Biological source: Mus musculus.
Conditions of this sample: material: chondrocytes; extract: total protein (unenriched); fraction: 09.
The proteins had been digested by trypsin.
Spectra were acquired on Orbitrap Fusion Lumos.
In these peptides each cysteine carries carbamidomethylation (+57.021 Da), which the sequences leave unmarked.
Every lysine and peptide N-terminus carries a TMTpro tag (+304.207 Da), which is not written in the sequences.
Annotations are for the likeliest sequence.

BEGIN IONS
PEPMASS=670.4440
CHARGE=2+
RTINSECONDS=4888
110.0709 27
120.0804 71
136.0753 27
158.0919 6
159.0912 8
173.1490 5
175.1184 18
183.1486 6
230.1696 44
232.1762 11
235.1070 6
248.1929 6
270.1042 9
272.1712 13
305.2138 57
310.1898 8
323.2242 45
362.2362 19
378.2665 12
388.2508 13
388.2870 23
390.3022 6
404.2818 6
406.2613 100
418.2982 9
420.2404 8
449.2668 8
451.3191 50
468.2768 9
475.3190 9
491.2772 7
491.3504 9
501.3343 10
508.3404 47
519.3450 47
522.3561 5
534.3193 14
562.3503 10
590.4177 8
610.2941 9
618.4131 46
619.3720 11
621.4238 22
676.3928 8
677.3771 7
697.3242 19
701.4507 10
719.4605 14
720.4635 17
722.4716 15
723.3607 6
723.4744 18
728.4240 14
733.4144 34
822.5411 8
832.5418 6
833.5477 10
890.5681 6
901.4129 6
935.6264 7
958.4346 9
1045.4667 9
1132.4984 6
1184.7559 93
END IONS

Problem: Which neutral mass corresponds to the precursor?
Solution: Computed: 1338.873 Da. Method: (m/z − 1.00728) × 2.

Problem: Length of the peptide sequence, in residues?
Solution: A total of 7 residues.

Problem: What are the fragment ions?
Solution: y1 (451.3191); y2 (508.3404); y3 (621.4238); y4 (722.4716); b1 (406.2613); b2 (519.3450); b3 (618.4131); b4 (719.4605); b5 (832.5418); b2-H2O (501.3343); b4-H2O (701.4507); a1 (378.2665); a2 (491.3504); a3 (590.4177); tag ion (305.2138)

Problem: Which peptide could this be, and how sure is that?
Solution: TLVTLGK, 99%
Further peaks fit a co-eluting peptide: GSLGGGFSSGGFSGGSFSR, charge 3, m/z 671.33; its peaks: y1 (175.1184); b2 (449.2668); b3 (562.3503); y6 (610.2941); b4 (619.3720); b5 (676.3928); y7 (697.3242); b6 (733.4144); y9 (901.4129); y10 (958.4346); y11 (1045.4667); y12 (1132.4984)